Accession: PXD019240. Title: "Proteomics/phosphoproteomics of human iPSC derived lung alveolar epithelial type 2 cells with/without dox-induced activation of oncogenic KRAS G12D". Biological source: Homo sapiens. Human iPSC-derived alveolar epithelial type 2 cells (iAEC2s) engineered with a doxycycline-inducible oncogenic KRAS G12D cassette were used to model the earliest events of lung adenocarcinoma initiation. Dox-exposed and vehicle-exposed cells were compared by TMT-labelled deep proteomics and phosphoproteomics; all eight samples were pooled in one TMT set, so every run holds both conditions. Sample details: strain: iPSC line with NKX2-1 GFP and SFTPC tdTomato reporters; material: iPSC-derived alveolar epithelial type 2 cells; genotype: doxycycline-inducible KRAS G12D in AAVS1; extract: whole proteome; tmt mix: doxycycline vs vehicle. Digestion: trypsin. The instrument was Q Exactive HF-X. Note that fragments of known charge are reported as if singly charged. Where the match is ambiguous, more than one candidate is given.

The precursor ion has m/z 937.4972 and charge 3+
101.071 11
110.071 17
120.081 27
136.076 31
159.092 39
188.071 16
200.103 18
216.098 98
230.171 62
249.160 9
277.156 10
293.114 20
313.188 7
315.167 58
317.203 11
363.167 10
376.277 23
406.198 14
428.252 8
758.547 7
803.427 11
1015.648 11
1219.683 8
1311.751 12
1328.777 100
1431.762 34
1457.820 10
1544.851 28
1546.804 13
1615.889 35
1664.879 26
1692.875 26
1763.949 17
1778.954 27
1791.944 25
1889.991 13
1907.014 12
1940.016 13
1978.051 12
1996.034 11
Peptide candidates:
1. TNVLYELAQYASEPSEQELLRK[+229.1629] | 0.99
Mods: a TMT 6/10/11-plex tag on K22; Chemical formula: C122[13C]4H201N30[15N]O41; Cleavages seen: 13 of 21; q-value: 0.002; Protein's organism: Homo sapiens; Precursor neutral mass: 2809.470 Da; Order not shown by the fragments: T1-N2, Y5-L7, P14-E16, Q17-E18, L19-R21
Peak annotations:
mz,ion
101.071,immonium Q
136.076,immonium Y
200.103,internal AQ
216.098,b2
230.171,tag ion
249.160,internal LY-CO
277.156,internal LY
293.114,internal YE
313.188,internal LAQ
315.167,b3
363.167,internal AQY
376.277,y1
406.198,internal LYE
428.252,b4
758.547,y4
1015.648,y6
1311.751,y9-NH3
1328.777,y9
1457.820,y10
1544.851,y11
1615.889,y12
1778.954,y13
1889.991,y14-NH3
1907.014,y14
1978.051,y15